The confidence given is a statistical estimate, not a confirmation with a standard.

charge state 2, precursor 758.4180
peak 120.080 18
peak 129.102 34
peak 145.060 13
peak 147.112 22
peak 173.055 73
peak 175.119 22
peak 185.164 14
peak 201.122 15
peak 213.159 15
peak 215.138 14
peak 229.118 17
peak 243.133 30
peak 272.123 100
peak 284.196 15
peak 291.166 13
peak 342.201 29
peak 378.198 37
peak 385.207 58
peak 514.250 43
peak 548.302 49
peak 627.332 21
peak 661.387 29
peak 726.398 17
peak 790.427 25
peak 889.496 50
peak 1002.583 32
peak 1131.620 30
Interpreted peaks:
| m/z | ion |
|---|---|
| 129.102 | y1-18 |
| 145.060 | a1 |
| 147.112 | y1 |
| 173.055 | b1 |
| 185.164 | internal-VL-28 |
| 201.122 | internal-IS |
| 213.159 | internal-VL |
| 215.138 | internal-LE-28 |
| 229.118 | internal-VE |
| 243.133 | internal-LE |
| 272.123 | b2 |
| 284.196 | internal-LGI |
| 291.166 | y3 |
| 342.201 | internal-VLE |
| 378.198 | y4 |
| 385.207 | b3 |
| 514.250 | b4 |
| 548.302 | y6 |
| 627.332 | b5 |
| 661.387 | y7 |
| 726.398 | b6 |
| 790.427 | y8 |
| 889.496 | y9 |
| 1002.583 | y10 |
| 1131.620 | y11 |
Putative peptide: [+43.0058]-EVLEIVELGISGSK
ID confidence: secure
Modifications: carbamylation on the N-terminus
Formula: C66H114N16O24
Precursor mass error: +1.5 ppm
Matched intensity: 95%
Bond coverage: 11 of 13
Source protein: Ral GTPase-activating protein subunit beta (RALGAPB, Q86X10)
Position in protein: 859-872
Stretches of unproven order: G9-I10, G12-S13

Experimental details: Species sampled: Homo sapiens. The sample: clinical group: histologically normal; time: fetal; material: testis; extract: basic reversed-phase peptide fractionation; method: basic reversed-phase fractionation, LTQ Orbitrap Elite; fraction: 10. Protein cleavage by trypsin. MS/MS fragmentation: HCD.